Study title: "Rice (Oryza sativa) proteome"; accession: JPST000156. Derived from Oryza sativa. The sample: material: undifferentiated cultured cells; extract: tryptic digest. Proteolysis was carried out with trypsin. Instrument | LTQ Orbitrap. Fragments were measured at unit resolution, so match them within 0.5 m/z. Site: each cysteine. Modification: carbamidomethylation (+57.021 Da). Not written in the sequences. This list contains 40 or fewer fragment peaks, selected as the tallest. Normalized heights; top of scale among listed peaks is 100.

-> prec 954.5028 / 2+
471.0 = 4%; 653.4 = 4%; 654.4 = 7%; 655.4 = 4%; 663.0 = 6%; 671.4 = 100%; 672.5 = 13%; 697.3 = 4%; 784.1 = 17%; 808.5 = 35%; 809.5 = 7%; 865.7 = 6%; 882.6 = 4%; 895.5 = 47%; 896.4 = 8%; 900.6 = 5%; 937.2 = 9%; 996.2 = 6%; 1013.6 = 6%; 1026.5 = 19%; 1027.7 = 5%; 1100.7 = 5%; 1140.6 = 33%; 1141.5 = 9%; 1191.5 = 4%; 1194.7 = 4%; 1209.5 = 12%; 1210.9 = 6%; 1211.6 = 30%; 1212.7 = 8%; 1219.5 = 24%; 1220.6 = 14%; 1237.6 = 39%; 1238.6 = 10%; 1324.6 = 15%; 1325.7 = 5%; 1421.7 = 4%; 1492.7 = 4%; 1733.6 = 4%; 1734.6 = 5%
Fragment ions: y6 671.4, y7 808.5, y8 895.5, y9 1026.5, y10 1140.6, y11 1211.6, y12 1324.6, y12(2+) 663.0, y14(2+) 784.1, b6 697.3, b8 882.6, b9 1013.6, b10 1100.7, b11 1237.6, b13 1421.7, b14 1492.7, y6-18 653.4, y6-17 654.4, y11-17 1194.7, y6-17 iso1 655.4, y6 iso1 672.5, y7 iso1 809.5, y8 iso1 896.4, y9 iso1 1027.7, y10 iso1 1141.5, y11 iso1 1212.7, b11 iso1 1238.6, y12 iso1 1325.7
Proposed sequence: ILDELLANMSHPSAQIR (almost certain)
Modifications: none
Formula: C82H138N24O26S
Theoretical neutral mass: 1906.9935 Da
Observed mass: 1906.991 Da
Residues the ladder does not order: I1-D3, E4-L5, P12-S13, Q15-R17